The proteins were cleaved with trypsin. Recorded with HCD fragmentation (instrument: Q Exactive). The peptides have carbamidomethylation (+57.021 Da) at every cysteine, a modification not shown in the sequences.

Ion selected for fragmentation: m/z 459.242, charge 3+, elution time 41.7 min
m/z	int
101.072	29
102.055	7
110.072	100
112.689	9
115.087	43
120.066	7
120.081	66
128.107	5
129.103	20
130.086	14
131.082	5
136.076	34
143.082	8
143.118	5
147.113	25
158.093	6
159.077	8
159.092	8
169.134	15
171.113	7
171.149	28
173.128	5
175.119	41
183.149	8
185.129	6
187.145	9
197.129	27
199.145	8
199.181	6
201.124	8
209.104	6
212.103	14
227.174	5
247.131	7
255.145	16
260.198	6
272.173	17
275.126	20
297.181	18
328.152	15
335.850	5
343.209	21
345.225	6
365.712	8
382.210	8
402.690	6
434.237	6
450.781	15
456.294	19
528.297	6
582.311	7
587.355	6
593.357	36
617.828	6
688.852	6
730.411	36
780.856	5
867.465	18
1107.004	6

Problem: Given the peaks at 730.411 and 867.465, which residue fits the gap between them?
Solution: The step is 137.054; histidine (H) has residue mass 137.059 and matches it.

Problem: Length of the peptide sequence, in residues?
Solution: Peptide length = 13 residues.

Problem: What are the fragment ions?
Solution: [(175.119, "y1 +R"), (272.173, "y2 +P"), (343.209, "y3 +A"), (456.294, "y4 +L"), (593.357, "y5 +H"), (297.181, "y5^2"), (730.411, "y6 +H"), (365.712, "y6^2"), (867.465, "y7 +H"), (434.237, "y7^2"), (143.082, "b2 +AA"), (158.093, "y1-NH3"), (255.145, "y2-NH3"), (212.103, "b3-H2O"), (115.087, "a2"), (131.082, "int(AS-CO)"), (159.077, "int(AS)"), (185.129, "int(LA)"), (209.104, "int(AH)"), (247.131, "int(HH-CO)"), (275.126, "int(HH)"), (110.072, "imm H")]

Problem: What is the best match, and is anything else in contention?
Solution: {"AASAAHHHHLAPR": "99%"}

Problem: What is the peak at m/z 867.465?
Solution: The peak at m/z 867.465 comes from y7, that is, the last 7 residues (HHHLAPR), charge 1+.

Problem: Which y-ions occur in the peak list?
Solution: y1, y2, y3, y4, y5, y6 and y7.

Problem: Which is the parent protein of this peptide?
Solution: Transcription initiation factor TFIID subunit 4 (TAF4, O00268), residues 34 to 46.

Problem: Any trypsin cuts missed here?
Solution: No site was missed.